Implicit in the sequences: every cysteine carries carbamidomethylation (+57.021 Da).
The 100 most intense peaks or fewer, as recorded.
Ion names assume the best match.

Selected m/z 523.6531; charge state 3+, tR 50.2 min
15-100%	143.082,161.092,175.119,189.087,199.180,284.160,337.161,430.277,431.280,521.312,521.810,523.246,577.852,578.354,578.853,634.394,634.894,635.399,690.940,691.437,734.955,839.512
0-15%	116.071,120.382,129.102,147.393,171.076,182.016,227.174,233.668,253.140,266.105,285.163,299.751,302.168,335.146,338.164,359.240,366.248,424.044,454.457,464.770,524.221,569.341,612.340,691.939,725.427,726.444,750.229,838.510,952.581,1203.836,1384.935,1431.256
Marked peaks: y1 +R (175.12) | y3 +AL (359.24) | y4 +A (430.28) | y8^2 (464.77) | y9^2 +L (521.31) | y10^2 +L (577.85) | y11^2 +L (634.39) | y12^2 +L (690.94) | b2 +TS (189.09) | b3 +L (302.17) | y10-NH3^2 (569.34) | b2-H2O (171.08) | b3-H2O (284.16) | a2 (161.09) | int AA (143.08) | int LL-CO (199.18) | int LL (227.17) | b3-H2O 13C (285.16) | y4 13C (431.28) | y9^2 13C (521.81) | y10^2 13C (578.35) | y10^2 13C2 (578.85) | y11^2 13C (634.89) | y11^2 13C2 (635.40) | y12^2 13C (691.44) | y12^2 13C2 (691.94)
Peptide candidates:
- TSLLLLRLNDAALR | confident
Mods: none; Chemical formula: C69H125N21O20; Precursor error: -2.2 ppm; Backbone bonds with an ion: 8 of 13; From protein: RNA polymerase II elongation factor ELL3 (ELL3, Q9HB65); Position in protein: 22-35; Taxon: Homo sapiens; Order not shown by the fragments: T1-S2, R7-D10, A12-L13

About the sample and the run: The analysed material came from Homo sapiens. The sample was digested using trypsin. Precursor fragmentation: HCD.